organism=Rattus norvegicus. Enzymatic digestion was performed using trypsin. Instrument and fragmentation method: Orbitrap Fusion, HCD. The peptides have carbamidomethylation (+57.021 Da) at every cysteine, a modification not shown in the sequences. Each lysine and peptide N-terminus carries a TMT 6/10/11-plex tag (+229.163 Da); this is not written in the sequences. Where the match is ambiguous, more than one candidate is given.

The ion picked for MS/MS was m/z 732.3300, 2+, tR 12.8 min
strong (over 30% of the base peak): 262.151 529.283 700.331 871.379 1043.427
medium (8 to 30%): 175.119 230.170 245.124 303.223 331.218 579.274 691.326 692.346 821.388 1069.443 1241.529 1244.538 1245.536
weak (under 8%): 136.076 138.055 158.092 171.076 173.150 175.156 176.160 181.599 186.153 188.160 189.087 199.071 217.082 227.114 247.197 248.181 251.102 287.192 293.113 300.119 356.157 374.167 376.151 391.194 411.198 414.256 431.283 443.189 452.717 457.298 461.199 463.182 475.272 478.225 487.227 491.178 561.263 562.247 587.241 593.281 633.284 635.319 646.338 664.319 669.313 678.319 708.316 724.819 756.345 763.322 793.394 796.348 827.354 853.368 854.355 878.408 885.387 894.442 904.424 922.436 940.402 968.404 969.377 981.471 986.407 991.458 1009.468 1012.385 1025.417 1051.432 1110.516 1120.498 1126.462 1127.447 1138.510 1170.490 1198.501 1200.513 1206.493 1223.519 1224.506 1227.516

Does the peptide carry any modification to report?
Yes: oxidation on M2.

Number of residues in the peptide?
The peptide is 10 residues long.

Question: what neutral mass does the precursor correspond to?
The calculation (m/z − 1.00728) × 2 returns 1462.645 Da.

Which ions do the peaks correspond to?
y(1) +R = 175.119; y(2) +S = 262.151; y(3) +E = 391.194; y(4) +S = 478.225; y(5) +T = 579.274; y(6) +E = 708.316; y(7) +Y = 871.379; y(8) +D = 986.407; b(1) +T = 331.218; b(3) +M[Oxidation]D = 593.281; b(4) +Y = 756.345; b(5) +E = 885.387; y(1)-NH3 = 158.092; y(2)-NH3 = 245.124; y(3)-NH3 = 374.167; y(4)-NH3 = 461.199; y(5)-H2O = 561.263; y(5)-NH3 = 562.247; y(7)-H2O = 853.368; y(7)-NH3 = 854.355; y(8)-NH3 = 969.377; y(9)-CH4SO = 1069.443; b(2)-CH4SO = 414.256; b(3)-CH4SO = 529.283; b(4)-CH4SO = 692.346; b(5)-CH4SO = 821.388; b(6)-CH4SO = 922.436; b(7)-CH4SO = 1009.468; b(8)-CH4SO = 1138.510; a(1) = 303.223; parent-CH4SO 2+ = 700.331; imm. Y = 136.076; cleaved tag = 230.170

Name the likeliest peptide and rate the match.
{"TM[Oxidation]DYETSESR": "very high, 99%"}

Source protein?
Disheveled-associated activator of morphogenesis 1 (Daam1, A0A8I6GM04), residues 167 to 176.

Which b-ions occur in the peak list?
b1, b3, b4 and b5.

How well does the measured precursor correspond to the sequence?
Calc. m/z 732.3297, error +0.4 ppm.